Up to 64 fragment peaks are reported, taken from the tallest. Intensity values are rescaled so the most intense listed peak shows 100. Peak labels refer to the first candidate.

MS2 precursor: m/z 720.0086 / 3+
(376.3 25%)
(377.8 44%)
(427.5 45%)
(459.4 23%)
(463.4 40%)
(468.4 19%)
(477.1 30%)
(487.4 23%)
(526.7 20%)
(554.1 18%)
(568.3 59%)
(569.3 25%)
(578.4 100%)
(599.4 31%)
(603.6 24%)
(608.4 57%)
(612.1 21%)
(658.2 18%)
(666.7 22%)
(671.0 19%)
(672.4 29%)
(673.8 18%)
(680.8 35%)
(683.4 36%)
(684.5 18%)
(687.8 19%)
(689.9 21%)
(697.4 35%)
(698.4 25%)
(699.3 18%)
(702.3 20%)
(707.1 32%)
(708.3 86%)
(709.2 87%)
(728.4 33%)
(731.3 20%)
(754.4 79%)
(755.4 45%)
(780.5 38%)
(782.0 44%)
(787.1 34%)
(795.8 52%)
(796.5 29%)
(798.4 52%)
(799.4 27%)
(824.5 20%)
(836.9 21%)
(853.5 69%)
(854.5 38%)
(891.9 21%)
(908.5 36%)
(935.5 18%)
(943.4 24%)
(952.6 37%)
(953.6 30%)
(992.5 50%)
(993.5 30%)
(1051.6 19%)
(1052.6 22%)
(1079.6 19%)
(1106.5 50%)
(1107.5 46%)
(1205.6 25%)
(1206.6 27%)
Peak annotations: 376.3 is y(1), 463.4 is y(2), 554.1 is b(9) 2+, 578.4 is y(3), 599.4 is b(5), 608.4 is y(8) 2+, 672.4 is y(9) 2+, 709.2 is y(4), 728.4 is b(6), 780.5 is y(11) 2+, 782.0 is b(13)-H2O 2+, 796.5 is y(5), 836.9 is y(12) 2+, 891.9 is b(15) 2+, 943.4 is b(8), 1052.6 is y(7), 1106.5 is b(9)
Proposed sequence: INEELESQYQQSMDSK(+229.16), 0.99
Mods: a TMT 6/10/11-plex tag on K16; Chemical formula: C87[13C]4H145N22[15N]O35S; Calculated mass: 2157.0099 Da; Precursor mass error: -2.7 ppm; Share of listed intensity explained: 30%; Backbone bonds with an ion: 11 of 15; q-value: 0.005; Species: Homo sapiens

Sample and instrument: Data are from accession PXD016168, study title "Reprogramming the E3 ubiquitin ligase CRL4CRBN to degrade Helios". In terms of species, the sample is from Homo sapiens. Sample conditions: run type: fraction series; strain: Jurkat; material: cells; health: T-cell acute lymphoblastic leukemia cell line; time: 4 hours; tmt channels: vehicle (DMSO) x3, ALV1 1 µM, ALV2 1 µM; fraction: 2. Cleaved with trypsin. Instrument: Orbitrap Fusion Lumos (fragmentation by CID). Fragments were measured at unit resolution, so match them within 0.5 m/z.